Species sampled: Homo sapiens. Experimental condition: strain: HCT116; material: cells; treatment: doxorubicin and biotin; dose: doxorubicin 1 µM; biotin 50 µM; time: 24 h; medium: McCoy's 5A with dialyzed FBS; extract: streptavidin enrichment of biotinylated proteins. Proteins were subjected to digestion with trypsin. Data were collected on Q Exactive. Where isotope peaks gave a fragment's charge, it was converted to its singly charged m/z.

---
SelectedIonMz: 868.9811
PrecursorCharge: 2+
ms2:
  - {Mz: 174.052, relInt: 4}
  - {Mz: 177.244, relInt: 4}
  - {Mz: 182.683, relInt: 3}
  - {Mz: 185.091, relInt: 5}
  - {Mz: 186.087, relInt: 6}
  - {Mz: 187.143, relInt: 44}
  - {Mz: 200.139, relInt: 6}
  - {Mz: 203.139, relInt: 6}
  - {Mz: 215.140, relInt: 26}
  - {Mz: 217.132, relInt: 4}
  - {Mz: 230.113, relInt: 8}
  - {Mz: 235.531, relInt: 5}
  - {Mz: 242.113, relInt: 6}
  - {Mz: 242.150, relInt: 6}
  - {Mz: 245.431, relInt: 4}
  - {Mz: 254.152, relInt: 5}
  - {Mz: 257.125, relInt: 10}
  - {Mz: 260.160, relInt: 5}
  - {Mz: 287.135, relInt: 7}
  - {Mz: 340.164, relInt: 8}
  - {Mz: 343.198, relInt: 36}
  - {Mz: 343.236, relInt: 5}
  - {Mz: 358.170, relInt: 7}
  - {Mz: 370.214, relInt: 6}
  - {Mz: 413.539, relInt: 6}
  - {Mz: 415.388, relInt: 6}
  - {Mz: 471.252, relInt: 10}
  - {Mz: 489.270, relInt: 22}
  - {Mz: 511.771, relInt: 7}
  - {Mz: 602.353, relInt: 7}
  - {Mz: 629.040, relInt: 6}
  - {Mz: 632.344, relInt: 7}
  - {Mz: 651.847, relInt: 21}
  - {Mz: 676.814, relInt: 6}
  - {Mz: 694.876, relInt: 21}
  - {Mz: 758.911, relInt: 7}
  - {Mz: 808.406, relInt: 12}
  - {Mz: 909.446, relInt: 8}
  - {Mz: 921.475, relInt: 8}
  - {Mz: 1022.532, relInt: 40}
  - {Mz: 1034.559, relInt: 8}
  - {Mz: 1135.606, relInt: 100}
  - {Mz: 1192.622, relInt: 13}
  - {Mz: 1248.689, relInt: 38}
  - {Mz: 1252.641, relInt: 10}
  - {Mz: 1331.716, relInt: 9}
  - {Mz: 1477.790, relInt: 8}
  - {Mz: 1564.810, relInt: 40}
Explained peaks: 203.139 is y2; 260.160 is y3; 489.270 is y6; 602.353 is y7; 215.140 is b2; 343.198 is b3; 909.446 is b8; 1022.532 is b9; 511.771 is b9++; 1135.606 is b10; 1248.689 is b11; 1477.790 is b14; 242.150 is y3-H2O; 471.252 is y6-H2O; 1331.716 is b12-H2O; 694.876 is b13-H2O++; 758.911 is b15-H2O++; 187.143 is a2; 186.087 is int(GAG); 230.113 is int(TGA); 257.125 is int(GAGA); 287.135 is int(TGAG)
What it could be:
- TIQVENSHLILTGAGAL (0.99)
Elemental formula: C76H129N21O25
Error: +0.5 ppm
Share of listed intensity explained: 67%
Backbone bonds with an ion: 8 of 16
Source protein: Acetyl-CoA carboxylase 1 (ACACA, Q13085)
Location: 1838-1854
Protein's organism: Homo sapiens
Neutral mass: 1735.948 Da
Residues whose order the peaks leave open: T1-I2, V4-H8, T12-A14, A16-L17